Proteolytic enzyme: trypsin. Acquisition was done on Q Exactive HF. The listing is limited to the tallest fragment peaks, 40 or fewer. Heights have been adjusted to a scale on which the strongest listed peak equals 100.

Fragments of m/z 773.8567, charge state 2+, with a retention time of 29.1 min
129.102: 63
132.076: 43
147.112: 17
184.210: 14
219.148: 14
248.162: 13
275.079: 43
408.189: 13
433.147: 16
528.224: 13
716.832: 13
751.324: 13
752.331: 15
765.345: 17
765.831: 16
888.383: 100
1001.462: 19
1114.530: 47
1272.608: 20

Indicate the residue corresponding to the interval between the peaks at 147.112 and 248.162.
gap=101.050; residue=threonine (T); residue mass=101.048

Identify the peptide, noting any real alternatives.
NC[Carbamidomethyl]GTLIHDEVC[Carbamidomethyl]TK - very strong, 99%

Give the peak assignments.
129.102: y1-H2O | 147.112: y1 | 248.162: y2 | 275.079: b2 | 408.189: y3 | 433.147: b4 | 528.224: b5-H2O | 716.832: y12++ | 751.324: y6 | 765.345: p-NH3++ | 888.383: y7 | 1001.462: y8 | 1272.608: y11

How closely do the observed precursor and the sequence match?
The theoretical m/z is 773.8531, which gives an error of +4.7 ppm.

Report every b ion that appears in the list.
b2 and b4.

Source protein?
Hepatocyte growth factor-regulated tyrosine kinase substrate (A0A7M7IL32), residues 77 to 89 (shared; other genes: 1).